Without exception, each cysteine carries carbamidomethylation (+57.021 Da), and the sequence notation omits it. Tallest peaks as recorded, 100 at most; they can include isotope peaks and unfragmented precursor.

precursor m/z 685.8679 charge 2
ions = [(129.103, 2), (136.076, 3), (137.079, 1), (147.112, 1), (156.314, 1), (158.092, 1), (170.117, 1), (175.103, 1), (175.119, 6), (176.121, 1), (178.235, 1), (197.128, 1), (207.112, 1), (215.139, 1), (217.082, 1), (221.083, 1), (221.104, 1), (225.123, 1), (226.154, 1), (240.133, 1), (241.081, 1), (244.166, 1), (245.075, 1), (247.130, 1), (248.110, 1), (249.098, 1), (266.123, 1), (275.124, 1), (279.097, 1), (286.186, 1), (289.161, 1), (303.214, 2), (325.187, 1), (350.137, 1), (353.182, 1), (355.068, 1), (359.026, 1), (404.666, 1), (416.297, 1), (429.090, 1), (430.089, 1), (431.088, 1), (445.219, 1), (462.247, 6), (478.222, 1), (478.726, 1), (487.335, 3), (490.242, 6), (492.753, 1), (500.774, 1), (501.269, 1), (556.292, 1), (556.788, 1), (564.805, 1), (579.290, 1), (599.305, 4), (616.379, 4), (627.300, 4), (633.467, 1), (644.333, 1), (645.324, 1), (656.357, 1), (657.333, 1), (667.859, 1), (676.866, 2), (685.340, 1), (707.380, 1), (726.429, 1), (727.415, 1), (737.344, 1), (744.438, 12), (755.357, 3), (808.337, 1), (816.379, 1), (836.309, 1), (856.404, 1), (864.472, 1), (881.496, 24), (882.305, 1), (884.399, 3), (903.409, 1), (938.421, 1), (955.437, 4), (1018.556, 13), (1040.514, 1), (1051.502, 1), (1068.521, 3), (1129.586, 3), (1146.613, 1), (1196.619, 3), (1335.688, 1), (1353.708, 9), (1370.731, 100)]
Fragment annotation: 158.09 is y1-17, 175.12 is y1, 176.12 is y1 isotope, 197.13 is a2, 207.11 is b2-18, 225.12 is b2, 247.13 is int. HH-28, 266.12 is int. QH, 275.12 is int. HH, 286.19 is y2-17, 303.21 is y2, 325.19 is a3, 353.18 is b3, 416.30 is y3, 462.25 is a4, 478.22 is b8^2+, 478.73 is b8^2+ isotope, 487.34 is y4, 490.24 is b4, 500.77 is y8-18^2+, 501.27 is y8-17^2+, 564.81 is y9-18^2+, 599.31 is a5, 616.38 is y5, 627.30 is b5, 676.87 is p-18^2+, 726.43 is y6-18, 727.42 is y6-17, 737.34 is b6-18, 744.44 is y6, 755.36 is b6, 856.40 is a7, 864.47 is y7-17, 881.50 is y7, 884.40 is b7, 938.42 is b8-17, 955.44 is b8, 1018.56 is y8, 1051.50 is b9-17, 1068.52 is b9, 1129.59 is y9-17, 1146.61 is y9, 1196.62 is b10, 1370.73 is p
Call: [Gln->pyro-Glu]-QIQHHQEAIKR (secure, 99%)
Mods: cyclisation to pyroglutamate on the N-terminus | Chemical formula: C59H95N21O17 | Matched intensity: 87% | Cleavages seen: 9 of 10 | From protein: Regulatory protein zeste (LOC113496584, A0A7E5VTL3) | Location: 383-393 | Observed mass: 1369.721 Da | Order not shown by the fragments: Q1-I2

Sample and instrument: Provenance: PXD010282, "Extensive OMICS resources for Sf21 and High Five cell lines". The study's record names Spodoptera frugiperda and Trichoplusia ni. Recorded for this sample: strain: High Five; material: cells; extract: tryptic peptides, high pH reversed-phase prefractionated; method: MaxQuant Andromeda peak list, HCD FTMS. Digestion protease: trypsin. These are deconvoluted peaks, so an ion of higher charge, the precursor included, can appear at its 1+ m/z.